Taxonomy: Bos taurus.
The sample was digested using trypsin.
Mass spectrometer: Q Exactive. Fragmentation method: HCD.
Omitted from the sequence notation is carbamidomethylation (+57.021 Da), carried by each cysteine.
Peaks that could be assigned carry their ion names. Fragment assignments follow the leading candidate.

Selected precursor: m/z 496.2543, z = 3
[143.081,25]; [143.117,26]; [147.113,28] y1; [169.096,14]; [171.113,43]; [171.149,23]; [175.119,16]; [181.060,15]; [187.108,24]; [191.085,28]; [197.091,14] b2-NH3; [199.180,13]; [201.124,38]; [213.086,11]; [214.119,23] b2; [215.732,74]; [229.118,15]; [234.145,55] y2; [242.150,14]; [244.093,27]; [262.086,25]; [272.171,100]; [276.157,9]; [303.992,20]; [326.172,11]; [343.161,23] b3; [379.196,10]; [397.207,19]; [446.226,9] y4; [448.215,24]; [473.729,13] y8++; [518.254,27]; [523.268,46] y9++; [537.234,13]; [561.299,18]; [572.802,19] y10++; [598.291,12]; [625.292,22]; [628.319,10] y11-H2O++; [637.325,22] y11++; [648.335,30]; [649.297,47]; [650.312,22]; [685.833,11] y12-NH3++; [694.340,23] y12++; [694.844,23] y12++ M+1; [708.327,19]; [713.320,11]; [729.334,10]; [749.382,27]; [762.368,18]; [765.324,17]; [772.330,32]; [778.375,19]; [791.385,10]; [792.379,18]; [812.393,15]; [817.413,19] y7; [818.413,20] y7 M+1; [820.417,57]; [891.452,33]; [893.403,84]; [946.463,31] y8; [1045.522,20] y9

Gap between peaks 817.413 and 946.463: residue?
Observed difference: 129.050. Matching residue: glutamate (E). Residue mass: 129.043.

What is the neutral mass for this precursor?
In daltons, 1485.741, from (m/z − 1.00728) × 3.

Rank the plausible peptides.
VNEVVETNRPDSK (confident)
Another precursor seems to contribute: VAATSIEGSR [z=2] - b2 = 171.113, y1 = 175.119, b3 = 242.150, y4 = 448.215, y5 = 561.299, y6 = 648.335, y7 = 749.382, y8 = 820.417, y9 = 891.452